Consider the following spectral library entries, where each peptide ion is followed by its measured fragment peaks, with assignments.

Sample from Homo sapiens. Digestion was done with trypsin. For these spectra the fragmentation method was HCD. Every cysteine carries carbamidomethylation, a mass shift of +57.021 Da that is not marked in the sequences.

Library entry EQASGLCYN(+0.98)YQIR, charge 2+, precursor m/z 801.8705
'102.056': 8.4 a1+
'120.081': 7.4
'129.067': 41.2
'129.103': 10.4
'136.076': 10.4 immonium Y
'147.114': 7.4
'157.135': 11.5
'158.094': 7.5 y1-NH3+
'175.120': 33.5 y1+
'185.130': 9.2
'198.088': 6.3
'199.420': 5.6
'201.124': 11.7
'212.104': 8.3
'223.072': 11.2
'240.100': 68.2 b2-H2O+
'258.110': 11.2 b2+
'311.137': 44.6 b3-H2O+
'312.178': 23.7
'327.133': 8.9
'416.262': 12.7 y3+
'437.181': 33.0
'455.194': 7.3 b5-H2O+
'579.328': 100.0 y4+
'694.360': 41.8 y5+
'857.423': 51.7 y6+
'889.409': 25.2
'999.013': 6.4
'1017.451': 50.4 y7+
'1019.469': 8.4
'1161.555': 7.8
'1187.554': 12.0 y9+
'1346.610': 11.1
ID confidence: secure, 99%

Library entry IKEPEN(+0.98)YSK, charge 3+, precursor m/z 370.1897
'111.045': 3.5
'117.055': 6.8
'129.055': 5.2
'129.103': 22.1 y1-H2O+
'130.087': 2.3 y1-NH3+
'136.076': 2.1 immonium Y
'147.066': 1.7
'147.113': 4.0 y1+
'159.066': 2.5
'181.097': 1.4
'199.058': 1.0
'199.108': 1.3 y3++
'209.093': 3.5
'213.124': 1.4
'216.135': 3.0 y2-H2O+
'222.124': 2.7
'227.103': 3.4
'234.145': 9.5 y2+
'240.135': 9.3
'241.117': 1.7
'242.186': 2.5 b2+
'251.103': 2.9
'258.146': 1.9
'266.999': 4.0
'268.979': 6.1
'279.098': 1.2
'285.010': 36.6
'285.169': 2.2
'327.079': 2.8
'338.135': 1.7
'339.040': 1.1
'342.131': 1.1 internal PEN(+0.98)
'353.218': 1.3 b3-H2O+
'355.071': 100.0
'373.081': 1.2
'383.192': 1.7
'397.209': 14.1 y3+
'456.247': 4.1
'482.263': 1.7
'484.241': 4.8 internal KEPE
'489.232': 2.0 y8-H2O++
'489.731': 2.3 y8-NH3++
'494.224': 1.5 y4-H2O+
'495.209': 1.8 y4-NH3+
'498.239': 8.3 y8++
'512.236': 21.7 y4+
'599.268': 3.0
'623.268': 3.9 y5-H2O+
'641.279': 1.7 y5+
'702.307': 3.0
'720.321': 1.7 y6-H2O+
'738.333': 13.4 y6+
'849.363': 2.8 y7-H2O+
'867.372': 2.6 y7+
ID confidence: secure, 99%

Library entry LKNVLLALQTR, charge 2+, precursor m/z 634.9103
'129.103': 81.1
'158.093': 2.0 y1-NH3+
'175.120': 9.6 y1+
'186.125': 8.5 internal NV-CO
'197.166': 7.3
'207.151': 2.1
'208.110': 5.6
'214.120': 9.5 internal NV
'223.193': 2.6
'225.162': 4.8 b2-NH3+
'226.120': 5.1
'241.204': 2.2
'242.188': 22.6 b2+
'253.131': 3.5
'254.115': 4.2
'259.142': 2.9 y2-NH3+
'270.183': 1.9
'271.142': 5.0
'276.169': 5.2 y2+
'280.168': 2.3
'298.215': 3.5 internal LLA
'321.194': 1.9
'324.206': 2.5
'325.190': 4.6
'327.205': 12.5 internal NVL
'335.173': 2.1
'338.217': 3.3
'339.204': 4.4 b3-NH3+
'340.273': 2.9
'342.218': 3.5 y6-H2O++
'353.185': 4.7
'356.232': 15.2 b3+
'369.187': 2.5
'370.212': 15.2
'387.201': 3.5 y3-NH3+
'404.229': 8.6 y3+
'427.309': 3.7 a4+
'437.290': 2.2 b4-H2O+
'438.275': 7.2 b4-NH3+
'440.289': 3.0 internal NVLL
'455.301': 11.2 b4+
'466.263': 2.5
'469.318': 1.9
'483.301': 3.5
'494.298': 2.4
'500.287': 3.2 y4-NH3+
'511.326': 3.3
'517.314': 21.4 y4+
'523.365': 2.3
'540.393': 2.9 a5+
'551.360': 3.3 b5-NH3+
'568.387': 6.2 b5+
'571.326': 2.4 y5-NH3+
'578.369': 2.9 y10++
'588.351': 46.1 y5+
'681.470': 2.6 b6+
'684.407': 2.8 y6-NH3+
'701.436': 76.4 y6+
'752.500': 2.0
'797.497': 3.0 y7-NH3+
'814.521': 81.4 y7+
'913.590': 36.2 y8+
'1010.607': 7.2 y9-NH3+
'1027.634': 100.0 y9+
ID confidence: secure, 99%